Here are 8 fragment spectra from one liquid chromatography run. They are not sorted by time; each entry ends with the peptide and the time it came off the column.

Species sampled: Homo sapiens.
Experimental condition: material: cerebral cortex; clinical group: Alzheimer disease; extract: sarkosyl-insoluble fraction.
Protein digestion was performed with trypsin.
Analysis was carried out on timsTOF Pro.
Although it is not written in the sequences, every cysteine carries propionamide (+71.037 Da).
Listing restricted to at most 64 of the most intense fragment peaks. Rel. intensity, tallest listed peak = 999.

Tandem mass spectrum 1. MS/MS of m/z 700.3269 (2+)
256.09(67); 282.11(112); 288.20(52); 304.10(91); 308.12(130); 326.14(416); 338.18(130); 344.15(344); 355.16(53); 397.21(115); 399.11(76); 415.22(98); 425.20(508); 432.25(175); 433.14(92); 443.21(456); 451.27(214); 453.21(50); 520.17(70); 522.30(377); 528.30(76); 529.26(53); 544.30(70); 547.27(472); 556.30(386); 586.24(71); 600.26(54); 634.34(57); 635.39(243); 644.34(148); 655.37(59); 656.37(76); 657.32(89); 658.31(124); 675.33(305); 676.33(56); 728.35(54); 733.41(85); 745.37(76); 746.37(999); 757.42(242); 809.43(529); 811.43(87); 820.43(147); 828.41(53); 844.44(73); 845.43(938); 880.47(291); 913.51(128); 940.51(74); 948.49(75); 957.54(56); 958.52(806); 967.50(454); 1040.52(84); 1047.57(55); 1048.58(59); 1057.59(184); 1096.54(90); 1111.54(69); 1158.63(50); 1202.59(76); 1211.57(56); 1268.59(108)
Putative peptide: MGDESACIAYIR
Probability correct: 0.99
Alternative assignments: none close
Peak assignments:
ion	m/z
y2	288.20
b3	304.10
b4	433.14
y3	451.27
b5	520.17
y4	522.30
y5	635.39
y6	809.43
y7	880.47
y8	967.50
y9	1096.54
y10	1211.57
y11	1268.59
tR = 49.9 min

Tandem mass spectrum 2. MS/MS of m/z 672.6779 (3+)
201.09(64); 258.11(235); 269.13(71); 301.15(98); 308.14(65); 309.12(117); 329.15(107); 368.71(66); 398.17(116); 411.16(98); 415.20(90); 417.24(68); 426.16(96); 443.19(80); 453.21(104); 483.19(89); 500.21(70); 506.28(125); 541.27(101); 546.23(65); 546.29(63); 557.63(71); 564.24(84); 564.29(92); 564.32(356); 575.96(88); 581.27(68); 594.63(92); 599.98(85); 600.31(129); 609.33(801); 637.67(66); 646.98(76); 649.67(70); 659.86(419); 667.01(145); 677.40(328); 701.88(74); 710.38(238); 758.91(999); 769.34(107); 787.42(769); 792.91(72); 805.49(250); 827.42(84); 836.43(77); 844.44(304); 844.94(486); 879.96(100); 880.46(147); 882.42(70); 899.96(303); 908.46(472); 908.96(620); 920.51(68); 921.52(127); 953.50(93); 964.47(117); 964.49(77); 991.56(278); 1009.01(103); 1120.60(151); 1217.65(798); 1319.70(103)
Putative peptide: AEGANGPTTPEADKIFLER
Probability correct: 0.99
Alternative assignments: none close
Peak assignments:
ion	m/z
b2	201.09
b3	258.11
internal NGP	269.13
a4	301.15
b4	329.15
a5	415.20
y3	417.24
b5-NH3	426.16
b5	443.19
b6-NH3	483.19
b6	500.21
internal PEADK	541.27
y4	564.32
y10²⁺	609.33
y11²⁺	659.86
precursor-NH3³⁺	667.01
y5	677.40
y12²⁺	710.38
y13²⁺	758.91
y14²⁺	787.42
y6	805.49
y15²⁺	844.44
y15²⁺ iso1	844.94
y16²⁺	879.96
y16²⁺ iso1	880.46
y17-NH3²⁺	899.96
y17²⁺	908.46
y17²⁺ iso1	908.96
y18-NH3²⁺	964.47
y8	991.56
y9	1120.60
y10	1217.65
tR = 62.6 min

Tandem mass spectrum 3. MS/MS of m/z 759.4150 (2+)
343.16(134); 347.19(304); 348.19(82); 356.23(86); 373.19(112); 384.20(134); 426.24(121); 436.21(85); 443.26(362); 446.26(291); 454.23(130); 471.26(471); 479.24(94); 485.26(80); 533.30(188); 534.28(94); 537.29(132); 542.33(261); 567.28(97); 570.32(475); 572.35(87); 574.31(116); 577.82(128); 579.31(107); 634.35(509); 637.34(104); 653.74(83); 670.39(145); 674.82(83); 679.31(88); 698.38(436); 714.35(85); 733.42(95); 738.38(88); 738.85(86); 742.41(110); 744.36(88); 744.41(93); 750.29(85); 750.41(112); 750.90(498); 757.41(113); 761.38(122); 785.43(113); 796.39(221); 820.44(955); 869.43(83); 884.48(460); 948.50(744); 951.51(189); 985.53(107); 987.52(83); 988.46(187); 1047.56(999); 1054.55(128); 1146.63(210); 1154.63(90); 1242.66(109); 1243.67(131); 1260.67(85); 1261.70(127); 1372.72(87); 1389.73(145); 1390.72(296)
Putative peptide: KENVVQSVTSVAEK
Probability correct: 0.99
Alternative assignments: none close
Peak assignments:
ion	m/z
internal ENV	343.16
y3	347.19
b7-H2O²⁺	384.20
a4	443.26
y4	446.26
b4-NH3	454.23
b4	471.26
y5	533.30
a5	542.33
b5	570.32
y6	634.35
a6	670.39
b6	698.38
y7	733.42
precursor-H2O²⁺	750.41
precursor-NH3²⁺	750.90
b7	785.43
y8	820.44
b8	884.48
y9	948.50
b9	985.53
y10	1047.56
b10-H2O	1054.55
y11	1146.63
b11-NH3	1154.63
b12	1242.66
y12-NH3	1243.67
y12	1260.67
y13-NH3	1372.72
y13	1389.73
tR = 37.5 min

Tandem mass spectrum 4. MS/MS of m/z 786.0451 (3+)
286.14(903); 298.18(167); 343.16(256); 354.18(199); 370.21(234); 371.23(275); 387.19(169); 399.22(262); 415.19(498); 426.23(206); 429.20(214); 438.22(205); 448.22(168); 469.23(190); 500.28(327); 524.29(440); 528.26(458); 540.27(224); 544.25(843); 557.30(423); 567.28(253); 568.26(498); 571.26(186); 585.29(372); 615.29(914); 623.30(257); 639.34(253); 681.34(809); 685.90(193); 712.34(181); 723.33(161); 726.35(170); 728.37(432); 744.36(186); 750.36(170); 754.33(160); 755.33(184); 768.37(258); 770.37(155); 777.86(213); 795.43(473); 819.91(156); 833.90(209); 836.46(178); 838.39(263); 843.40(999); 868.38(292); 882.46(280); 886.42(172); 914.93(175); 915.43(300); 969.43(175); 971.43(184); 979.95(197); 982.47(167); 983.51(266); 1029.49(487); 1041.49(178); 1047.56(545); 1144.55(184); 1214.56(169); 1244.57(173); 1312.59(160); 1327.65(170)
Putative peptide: GVEIEGPLSTETNWDIAHMISG
Probability correct: 0.99
Alternative assignments: none close
Peak assignments:
ion	m/z
b3	286.14
internal PLS	298.18
b4	399.22
internal HMIS	469.23
b5	528.26
y5	544.25
b6-H2O	567.28
b6	585.29
y6	615.29
y7	728.37
b8	795.43
y8	843.40
b9	882.46
y16²⁺	886.42
y17²⁺	914.93
y17²⁺ iso1	915.43
b10	983.51
y9	1029.49
y11	1244.57
b13	1327.65
tR = 96.8 min

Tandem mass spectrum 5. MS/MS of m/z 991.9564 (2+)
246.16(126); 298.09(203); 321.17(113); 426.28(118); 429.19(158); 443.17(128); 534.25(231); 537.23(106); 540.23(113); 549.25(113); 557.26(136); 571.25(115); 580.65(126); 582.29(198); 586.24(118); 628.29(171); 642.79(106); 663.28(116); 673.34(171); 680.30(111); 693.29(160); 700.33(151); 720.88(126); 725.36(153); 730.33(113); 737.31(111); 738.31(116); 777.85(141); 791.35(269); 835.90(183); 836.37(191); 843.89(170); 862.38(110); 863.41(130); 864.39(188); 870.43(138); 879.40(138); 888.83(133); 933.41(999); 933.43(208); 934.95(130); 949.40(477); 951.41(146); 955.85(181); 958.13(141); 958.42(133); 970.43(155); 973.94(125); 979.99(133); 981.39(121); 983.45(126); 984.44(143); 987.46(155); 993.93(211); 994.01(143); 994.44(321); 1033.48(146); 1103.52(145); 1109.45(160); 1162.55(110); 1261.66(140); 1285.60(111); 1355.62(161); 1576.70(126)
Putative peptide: N(deam)EAIQAAHDAVAQEGQCR
Probability correct: 0.95
Alternative assignments: none close
Peak assignments:
ion	m/z
b4	429.19
y4	534.25
b5-NH3	540.23
b5	557.26
b6	628.29
y11²⁺	642.79
y5	663.28
y14²⁺	777.85
y6	791.35
y7	862.38
b9-H2O	933.41
b9	951.41
precursor-NH3²⁺	983.45
b11-H2O	1103.52
y12	1355.62
tR = 43.6 min

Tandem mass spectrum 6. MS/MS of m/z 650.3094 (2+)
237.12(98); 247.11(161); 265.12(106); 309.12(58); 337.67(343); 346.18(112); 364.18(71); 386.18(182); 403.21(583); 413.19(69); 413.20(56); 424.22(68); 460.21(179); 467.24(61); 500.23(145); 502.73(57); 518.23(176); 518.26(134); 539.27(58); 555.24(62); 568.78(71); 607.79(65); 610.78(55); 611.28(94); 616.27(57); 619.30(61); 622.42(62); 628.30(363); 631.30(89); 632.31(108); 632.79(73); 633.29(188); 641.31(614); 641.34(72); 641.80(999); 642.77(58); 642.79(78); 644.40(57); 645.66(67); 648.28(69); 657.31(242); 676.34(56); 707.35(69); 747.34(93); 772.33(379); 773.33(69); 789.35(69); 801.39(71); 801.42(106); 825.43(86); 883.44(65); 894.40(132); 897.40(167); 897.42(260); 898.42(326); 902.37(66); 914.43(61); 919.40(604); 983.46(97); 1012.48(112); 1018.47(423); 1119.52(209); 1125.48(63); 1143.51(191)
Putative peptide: YTVFDRDNNR
Probability correct: 0.99
Alternative assignments: none close
Peak assignments:
ion	m/z
a2	237.12
b2-H2O	247.11
b2	265.12
y5²⁺	337.67
b3-H2O	346.18
b3	364.18
y3-NH3	386.18
y3	403.21
y7-NH3²⁺	460.21
y4-H2O	500.23
y4	518.23
y8²⁺	518.26
y9²⁺	568.78
precursor-H2O²⁺	641.31
precursor-NH3²⁺	641.80
y5-NH3	657.31
y6-NH3	772.33
y6	789.35
b7	897.42
y7-NH3	919.40
y8-NH3	1018.47
y9-NH3	1119.52
b9	1125.48
tR = 22.1 min

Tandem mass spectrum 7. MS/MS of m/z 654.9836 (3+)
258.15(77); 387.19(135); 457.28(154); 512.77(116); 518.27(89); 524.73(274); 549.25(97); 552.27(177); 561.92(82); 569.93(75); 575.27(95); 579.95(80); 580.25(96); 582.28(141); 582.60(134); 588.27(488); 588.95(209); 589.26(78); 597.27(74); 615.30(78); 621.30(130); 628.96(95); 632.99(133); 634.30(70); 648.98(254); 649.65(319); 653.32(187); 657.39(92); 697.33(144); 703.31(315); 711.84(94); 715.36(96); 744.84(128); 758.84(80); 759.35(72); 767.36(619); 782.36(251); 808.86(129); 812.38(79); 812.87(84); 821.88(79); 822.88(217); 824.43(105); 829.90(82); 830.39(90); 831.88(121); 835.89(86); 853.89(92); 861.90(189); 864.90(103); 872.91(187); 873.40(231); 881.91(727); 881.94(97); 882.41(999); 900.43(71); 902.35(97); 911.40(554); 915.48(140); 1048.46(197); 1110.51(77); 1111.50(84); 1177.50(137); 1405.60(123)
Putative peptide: TVTQKVEEHEETFEEK
Probability correct: 0.99
Alternative assignments: none close
Peak assignments:
ion	m/z
y2-H2O	258.15
y3-H2O	387.19
internal VTQK	457.28
b9-NH3²⁺	518.27
y8²⁺	524.73
y4	552.27
y9-H2O²⁺	580.25
y14³⁺	588.27
y9²⁺	589.26
y15³⁺	621.30
precursor-H2O³⁺	648.98
y5	653.32
b6	657.39
b12-H2O²⁺	697.33
y11²⁺	703.31
y12-NH3²⁺	758.84
y12²⁺	767.36
y6	782.36
y13-NH3²⁺	822.88
b14-NH3²⁺	835.89
y14-H2O²⁺	872.91
y14-NH3²⁺	873.40
y14²⁺	881.91
y14²⁺ iso1	882.41
y7	911.40
b8	915.48
y8	1048.46
y9	1177.50
y11	1405.60
tR = 34.7 min

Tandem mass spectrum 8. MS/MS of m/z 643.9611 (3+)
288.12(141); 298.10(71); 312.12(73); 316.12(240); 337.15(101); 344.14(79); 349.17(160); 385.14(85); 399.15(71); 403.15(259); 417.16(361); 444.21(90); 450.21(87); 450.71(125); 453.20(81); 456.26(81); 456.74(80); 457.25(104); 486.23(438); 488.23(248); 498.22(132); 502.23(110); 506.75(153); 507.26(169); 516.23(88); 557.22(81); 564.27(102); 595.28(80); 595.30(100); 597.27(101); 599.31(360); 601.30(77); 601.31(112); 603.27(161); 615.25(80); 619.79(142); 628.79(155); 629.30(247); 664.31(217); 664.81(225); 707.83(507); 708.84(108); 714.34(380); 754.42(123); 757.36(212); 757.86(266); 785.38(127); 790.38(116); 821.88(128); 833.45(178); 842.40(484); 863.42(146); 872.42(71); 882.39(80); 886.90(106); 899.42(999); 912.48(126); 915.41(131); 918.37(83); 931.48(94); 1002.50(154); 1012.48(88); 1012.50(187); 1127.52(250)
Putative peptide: TGEEVSAEDLGGADLHCR
Probability correct: 0.99
Alternative assignments: none close
Peak assignments:
ion	m/z
b3	288.12
internal GEE-H2O	298.10
internal HC	312.12
internal GEE	316.12
y2	349.17
b4-H2O	399.15
internal SAED	403.15
b4	417.16
y8²⁺	450.21
y3	486.23
b5-H2O	498.22
y9²⁺	506.75
y9²⁺ iso1	507.26
b5	516.23
y10²⁺	564.27
y4	599.31
b6	603.27
y11-H2O²⁺	619.79
y11²⁺	628.79
y12²⁺	664.31
y12²⁺ iso1	664.81
y13²⁺	707.83
y5	714.34
y14²⁺	757.36
y14²⁺ iso1	757.86
y6	785.38
y15²⁺	821.88
y7	842.40
y8-NH3	882.39
y8	899.42
b9	918.37
y9	1012.50
y10	1127.52
tR = 44.1 min